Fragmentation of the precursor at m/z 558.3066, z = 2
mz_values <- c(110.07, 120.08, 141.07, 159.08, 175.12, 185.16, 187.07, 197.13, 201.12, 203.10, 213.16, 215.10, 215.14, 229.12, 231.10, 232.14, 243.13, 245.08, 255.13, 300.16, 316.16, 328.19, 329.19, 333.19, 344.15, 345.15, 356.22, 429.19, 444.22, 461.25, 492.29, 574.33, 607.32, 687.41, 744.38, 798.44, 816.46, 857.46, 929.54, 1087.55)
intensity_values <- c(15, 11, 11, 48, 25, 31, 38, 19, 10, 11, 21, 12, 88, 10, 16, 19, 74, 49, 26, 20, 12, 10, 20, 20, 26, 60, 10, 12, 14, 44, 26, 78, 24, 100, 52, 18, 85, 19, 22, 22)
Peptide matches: {"N(deam)ALELLQTGR": "98%"}
Modifications: deamidation on N1
Theoretical neutral mass: 1114.5982 Da
Mass error: +0.4 ppm
Explained intensity: 57%
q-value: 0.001
Ions assigned: 175.12 (y1); 232.14 (y2); 333.19 (y3); 461.25 (y4); 574.33 (y5); 687.41 (y6); 816.46 (y7); 929.54 (y8); 187.07 (b2); 300.16 (b3); 444.22 (y4-17); 798.44 (y7-18); 159.08 (a2); 215.14 (int. LE-28); 243.13 (int. LE); 356.22 (int. LEL)

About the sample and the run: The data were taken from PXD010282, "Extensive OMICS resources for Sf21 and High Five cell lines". Organisms in this study: Spodoptera frugiperda and Trichoplusia ni. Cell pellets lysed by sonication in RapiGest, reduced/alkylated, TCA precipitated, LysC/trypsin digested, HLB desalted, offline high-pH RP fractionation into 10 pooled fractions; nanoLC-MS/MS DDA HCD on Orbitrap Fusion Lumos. Sample conditions: strain: Sf21; material: cells; extract: tryptic peptides, high pH reversed-phase prefractionated; method: MaxQuant Andromeda peak list, HCD FTMS. The proteins underwent trypsin digestion. Processing: isotope clusters collapsed and converted to charge 1; other peaks left as measured.